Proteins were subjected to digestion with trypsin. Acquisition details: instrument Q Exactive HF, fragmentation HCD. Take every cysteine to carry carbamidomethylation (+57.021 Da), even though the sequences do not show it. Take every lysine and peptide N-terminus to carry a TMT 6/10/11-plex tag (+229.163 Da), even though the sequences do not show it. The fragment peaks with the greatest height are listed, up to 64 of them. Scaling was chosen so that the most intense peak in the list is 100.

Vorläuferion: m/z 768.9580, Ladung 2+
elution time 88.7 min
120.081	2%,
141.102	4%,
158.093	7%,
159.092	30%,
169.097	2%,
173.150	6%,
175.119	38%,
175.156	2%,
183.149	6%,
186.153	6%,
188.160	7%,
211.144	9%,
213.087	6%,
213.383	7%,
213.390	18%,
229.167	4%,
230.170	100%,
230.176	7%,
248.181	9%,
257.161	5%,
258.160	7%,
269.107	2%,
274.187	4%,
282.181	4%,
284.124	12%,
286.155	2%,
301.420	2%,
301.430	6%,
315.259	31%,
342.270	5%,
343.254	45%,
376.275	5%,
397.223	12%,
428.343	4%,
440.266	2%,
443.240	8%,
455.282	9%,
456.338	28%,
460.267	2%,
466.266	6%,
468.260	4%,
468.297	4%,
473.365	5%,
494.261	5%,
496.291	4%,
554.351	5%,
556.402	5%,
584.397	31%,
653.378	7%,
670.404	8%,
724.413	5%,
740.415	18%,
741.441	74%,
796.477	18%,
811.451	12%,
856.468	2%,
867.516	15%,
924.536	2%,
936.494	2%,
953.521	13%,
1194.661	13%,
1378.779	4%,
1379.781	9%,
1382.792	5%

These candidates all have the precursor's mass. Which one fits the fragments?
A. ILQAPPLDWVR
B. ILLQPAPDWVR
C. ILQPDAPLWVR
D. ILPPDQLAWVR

C - ILQPDAPLWVR. Ion types: b and y; matched: 8 for A, 6 for B, 13 for C and 6 for D.

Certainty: near certain
Fragment ions:
230.170 whole tag
741.441 y6
343.254 b1
175.119 y1
315.259 a1
584.397 b3
159.092 immonium W
456.338 b2
796.477 b5
867.516 b6
953.521 y8
1194.661 y10
397.223 int PLW
284.124 int PDA
211.144 int PL
670.404 y5
443.240 y3-NH3
158.093 y1-NH3
653.378 y5-NH3
258.160 int WV-CO
213.087 int PD
183.149 int PL-CO
556.402 a3
494.261 int PDAPL
257.161 y2-NH3
724.413 y6-NH3
282.181 int APL
141.102 int AP-CO
428.343 a2
496.291 int PLWV
274.187 y2
468.260 y8-H2O^2+
460.267 y3
169.097 int AP
286.155 int WV
936.494 y8-NH3
856.468 y7